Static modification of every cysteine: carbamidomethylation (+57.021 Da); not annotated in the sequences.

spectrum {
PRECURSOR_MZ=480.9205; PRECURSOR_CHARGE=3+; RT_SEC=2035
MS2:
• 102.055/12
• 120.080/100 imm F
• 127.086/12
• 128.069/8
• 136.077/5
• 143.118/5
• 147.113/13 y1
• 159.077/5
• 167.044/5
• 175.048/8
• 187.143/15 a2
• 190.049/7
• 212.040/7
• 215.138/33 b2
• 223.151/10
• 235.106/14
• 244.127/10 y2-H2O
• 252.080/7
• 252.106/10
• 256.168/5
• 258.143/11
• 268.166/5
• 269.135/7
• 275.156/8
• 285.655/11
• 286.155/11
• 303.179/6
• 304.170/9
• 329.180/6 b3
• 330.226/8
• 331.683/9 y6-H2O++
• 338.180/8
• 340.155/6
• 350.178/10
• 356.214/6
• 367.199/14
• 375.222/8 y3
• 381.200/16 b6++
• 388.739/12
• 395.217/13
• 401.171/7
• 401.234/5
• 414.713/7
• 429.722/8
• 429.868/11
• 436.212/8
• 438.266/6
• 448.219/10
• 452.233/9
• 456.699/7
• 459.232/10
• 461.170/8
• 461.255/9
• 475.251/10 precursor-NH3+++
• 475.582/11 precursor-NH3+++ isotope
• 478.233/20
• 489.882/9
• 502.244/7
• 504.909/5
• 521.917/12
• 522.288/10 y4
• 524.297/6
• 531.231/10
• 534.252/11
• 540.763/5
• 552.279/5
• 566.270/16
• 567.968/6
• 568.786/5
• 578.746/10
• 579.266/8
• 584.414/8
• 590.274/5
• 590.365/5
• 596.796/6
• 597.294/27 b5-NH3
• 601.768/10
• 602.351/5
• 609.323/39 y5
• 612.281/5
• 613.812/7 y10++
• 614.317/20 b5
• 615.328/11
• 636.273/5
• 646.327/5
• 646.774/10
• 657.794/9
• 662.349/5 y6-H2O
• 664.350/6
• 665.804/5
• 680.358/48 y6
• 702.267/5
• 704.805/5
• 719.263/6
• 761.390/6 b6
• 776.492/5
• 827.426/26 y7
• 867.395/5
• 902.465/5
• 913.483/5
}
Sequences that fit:
1. TLNNK(+43.01)FASFIDK 90%
Modifications: carbamylation on K5
Calculated monoisotopic mass: 1439.7409 Da
Error: -0.8 ppm
Matched intensity: 40%
Precursor neutral mass: 1439.740 Da
Order not shown by the fragments: T1-L2, N4-K5, I10-D11

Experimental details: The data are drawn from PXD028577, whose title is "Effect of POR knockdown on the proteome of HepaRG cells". This one is from Homo sapiens. Conditions of this sample: strain: HepaRG; material: differentiated HepaRG cells. Digested with trypsin. Run on 6550 iFunnel Q-TOF LC/MS.